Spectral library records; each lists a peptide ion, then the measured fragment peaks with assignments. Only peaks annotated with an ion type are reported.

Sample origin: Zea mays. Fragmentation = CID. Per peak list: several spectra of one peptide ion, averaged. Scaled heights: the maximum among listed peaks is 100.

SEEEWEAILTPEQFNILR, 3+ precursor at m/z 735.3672
217.08|22 <b2>
355.16|10 <PEQ internal>
475.16|20 <b4>
508.77|100 <y8(2+)>
515.32|9 <y4>
559.30|37 <y9(2+)>
633.24|8 <a5>
661.24|15 <b5>
662.39|19 <y5>
729.35|16 <prec-18(3+)>
790.28|21 <b6>
790.45|19 <y6>
833.32|8 <a7>
861.31|35 <b7>
919.49|18 <y7>
974.40|32 <b8>
1016.54|99 <y8>
1087.48|13 <b9>
1117.59|22 <y9>
1230.67|7 <y10>
Est. probability: 0.99

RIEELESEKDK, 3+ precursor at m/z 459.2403
262.13|9 <y2>
382.20|4 <b3-17>
390.23|7 <y3>
399.23|29 <b3>
453.23|10 <prec-18(3+)>
500.27|17 <a4>
501.25|4 <y4-18>
510.26|6 <b4-18>
519.26|11 <y4>
520.27|4 <y4 13C>
528.27|100 <b4>
588.29|12 <y5-18>
606.30|46 <y5>
613.36|22 <a5>
615.31|4 <b10(2+)>
641.35|56 <b5>
717.33|21 <y6-18>
735.34|53 <y6>
742.41|5 <a6>
770.39|6 <b6>
839.41|3 <b7-18>
857.42|5 <b7>
Est. probability: 0.99